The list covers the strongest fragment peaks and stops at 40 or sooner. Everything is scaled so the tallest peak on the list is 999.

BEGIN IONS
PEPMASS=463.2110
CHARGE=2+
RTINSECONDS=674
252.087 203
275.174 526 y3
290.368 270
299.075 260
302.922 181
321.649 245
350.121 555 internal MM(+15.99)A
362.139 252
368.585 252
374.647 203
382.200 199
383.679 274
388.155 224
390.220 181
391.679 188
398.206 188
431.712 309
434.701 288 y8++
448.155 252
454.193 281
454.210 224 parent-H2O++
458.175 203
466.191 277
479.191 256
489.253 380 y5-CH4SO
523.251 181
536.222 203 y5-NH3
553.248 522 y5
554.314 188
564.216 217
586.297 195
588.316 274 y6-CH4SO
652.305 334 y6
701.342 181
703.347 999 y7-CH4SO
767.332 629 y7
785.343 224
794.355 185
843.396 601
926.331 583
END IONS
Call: GTDVMM(+15.99)AGK (uncertain, 55%); GTDVM(+15.99)MAGK (uncertain, 45%)
Protein match: Adenosylhomocysteinase (ahcY, Q57AG3)
Location: 242-250

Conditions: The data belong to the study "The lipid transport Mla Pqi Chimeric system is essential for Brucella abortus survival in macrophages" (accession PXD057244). Sampled organism(s): Brucella abortus. Proteins were cut into peptides with trypsin. Instrument used: timsTOF Pro.